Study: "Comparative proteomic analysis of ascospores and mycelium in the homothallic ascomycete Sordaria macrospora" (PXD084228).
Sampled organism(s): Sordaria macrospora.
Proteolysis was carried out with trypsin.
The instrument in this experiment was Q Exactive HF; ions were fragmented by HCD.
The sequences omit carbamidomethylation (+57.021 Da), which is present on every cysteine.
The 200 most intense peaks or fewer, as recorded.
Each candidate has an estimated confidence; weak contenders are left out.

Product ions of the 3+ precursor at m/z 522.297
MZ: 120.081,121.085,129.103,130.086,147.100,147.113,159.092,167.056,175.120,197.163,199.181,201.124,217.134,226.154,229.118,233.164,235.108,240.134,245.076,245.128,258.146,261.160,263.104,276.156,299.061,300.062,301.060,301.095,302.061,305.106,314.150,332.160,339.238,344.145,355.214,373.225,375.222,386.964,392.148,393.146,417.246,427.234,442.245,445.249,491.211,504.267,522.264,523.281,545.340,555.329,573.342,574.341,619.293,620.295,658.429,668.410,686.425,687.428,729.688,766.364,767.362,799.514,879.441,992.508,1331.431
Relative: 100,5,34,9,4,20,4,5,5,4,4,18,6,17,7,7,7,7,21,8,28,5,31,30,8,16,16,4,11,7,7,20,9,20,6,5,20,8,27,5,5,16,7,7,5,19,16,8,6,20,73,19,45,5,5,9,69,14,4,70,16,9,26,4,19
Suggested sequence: KPFSILLFDEVEK, probability 0.90
Chemical formula: C75H117N15O21; Calculated mass: 1563.8548 Da; Backbone bonds with an ion: 10 of 12; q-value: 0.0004; Order not shown by the fragments: K1-P2, S4-I5
Assigned peaks: 120.081 F immonium, 573.342 b5, 766.364 y6, 686.425 b6, 619.293 y5, 129.103 y1-H2O, 263.104 int. FD, 276.156 y2, 258.146 y2-H2O, 392.148 int. FDE, 879.441 y7, 245.076 int. DE, 332.160 int. PFS, 375.222 y3, 344.145 int. DEV, 555.329 b5-H2O, 147.113 y1, 574.341 b5 iso1, 504.267 y4, 201.124 int. SI, 226.154 b2, 767.362 y6 iso1, 687.428 b6 iso1, 799.514 b7, 130.086 y1-NH3, 668.410 b6-H2O, 245.128 int. PF, 229.118 int. EV, 233.164 int. LF-CO, 314.150 int. PFS-H2O, 445.249 int. PFSI, 442.245 b4-H2O, 235.108 int. FS, 217.134 int. PF-CO, 355.214 b3-H2O, 491.211 int. FDEV, 373.225 b3, 658.429 a6, 261.160 int. LF, 620.295 y5 iso1, 121.085 F immonium iso1